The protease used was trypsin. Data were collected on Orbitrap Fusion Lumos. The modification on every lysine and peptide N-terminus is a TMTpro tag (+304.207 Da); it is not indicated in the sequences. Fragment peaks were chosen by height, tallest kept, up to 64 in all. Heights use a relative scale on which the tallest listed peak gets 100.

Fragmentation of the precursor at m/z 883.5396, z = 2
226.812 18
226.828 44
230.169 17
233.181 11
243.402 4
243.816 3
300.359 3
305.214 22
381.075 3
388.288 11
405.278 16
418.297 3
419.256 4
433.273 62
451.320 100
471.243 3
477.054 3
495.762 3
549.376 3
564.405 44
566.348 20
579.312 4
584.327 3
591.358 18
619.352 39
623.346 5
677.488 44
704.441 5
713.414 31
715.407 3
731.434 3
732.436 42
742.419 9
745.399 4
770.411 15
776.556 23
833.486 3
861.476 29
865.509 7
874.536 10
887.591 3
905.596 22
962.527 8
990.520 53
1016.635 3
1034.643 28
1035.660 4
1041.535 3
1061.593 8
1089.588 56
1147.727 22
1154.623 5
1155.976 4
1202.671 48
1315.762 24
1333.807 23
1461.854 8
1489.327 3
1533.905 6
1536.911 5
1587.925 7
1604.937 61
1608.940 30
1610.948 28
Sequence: QWLEEVLLK
Match probability: 99%
Lower-ranked matches: none
PTMs: only the fixed ones | Intensity explained: 66% | Bond coverage: 8 of 8 | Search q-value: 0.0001 | Residues the ladder does not order: none
Peaks accounted for: 451.320 y1, 433.273 b1, 1089.588 b6, 990.520 b5, 1202.671 b7, 677.488 y3, 564.405 y2, 732.436 b3, 619.352 b2, 861.476 b4, 1034.643 y6, 1315.762 b8, 1333.807 y8, 776.556 y4, 905.596 y5, 1147.727 y7, 305.214 cleaved tag, 591.358 a2, 405.278 a1, 874.536 prec-H2O(2+), 962.527 a5, 1061.593 a6, 704.441 a3, 1016.635 y6-H2O, 833.486 a4, 887.591 y5-H2O, 471.243 internal LEEV, 715.407 b3-NH3